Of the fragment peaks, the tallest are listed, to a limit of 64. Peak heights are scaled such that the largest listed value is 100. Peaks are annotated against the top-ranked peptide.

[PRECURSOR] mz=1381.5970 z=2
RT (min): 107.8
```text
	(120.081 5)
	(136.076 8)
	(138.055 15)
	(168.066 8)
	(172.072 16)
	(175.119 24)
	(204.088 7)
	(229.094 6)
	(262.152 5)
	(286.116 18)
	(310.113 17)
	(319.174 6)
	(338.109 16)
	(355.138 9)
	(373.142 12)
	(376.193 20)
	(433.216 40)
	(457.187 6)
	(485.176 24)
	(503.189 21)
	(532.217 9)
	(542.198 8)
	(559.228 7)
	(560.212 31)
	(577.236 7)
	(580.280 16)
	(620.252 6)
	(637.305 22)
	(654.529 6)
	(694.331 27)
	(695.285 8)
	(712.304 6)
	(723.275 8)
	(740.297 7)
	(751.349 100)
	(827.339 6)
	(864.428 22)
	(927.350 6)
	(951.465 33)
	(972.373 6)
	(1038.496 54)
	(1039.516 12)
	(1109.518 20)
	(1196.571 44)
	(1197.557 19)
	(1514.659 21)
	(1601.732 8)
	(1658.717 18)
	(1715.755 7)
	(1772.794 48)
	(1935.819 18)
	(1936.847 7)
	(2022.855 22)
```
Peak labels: 175.119 is y1; 262.152 is y2; 319.174 is y3; 376.193 is y4; 433.216 is y5; 580.280 is y6; 637.305 is y7; 694.331 is y8; 751.349 is y9; 864.428 is y10; 951.465 is y11; 1038.496 is y12; 1109.518 is y13; 1196.571 is y14; 1601.732 is y19; 1715.755 is y21; 1772.794 is y22; 2022.855 is y24; 172.072 is b2; 229.094 is b3; 286.116 is b4; 373.142 is b5; 577.236 is b7; 740.297 is b8; 827.339 is b9; 355.138 is b5-H2O; 559.228 is b7-H2O; 972.373 is b10-H2O; 712.304 is a8; 120.081 is imm. F; 136.076 is imm. Y
Call: (+57.02)-GGGGSFGYSYGGGSGGGFSASSLGGGFGGGSR, probability 60%
Neutral mass: 2761.179 Da

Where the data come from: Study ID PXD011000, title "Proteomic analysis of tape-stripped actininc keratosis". The sample analysed here came from Homo sapiens. Sample details: material: skin stratum corneum (tape strip); clinical group: normal skin. Digested with trypsin. MS/MS on Q Exactive, fragmentation by HCD.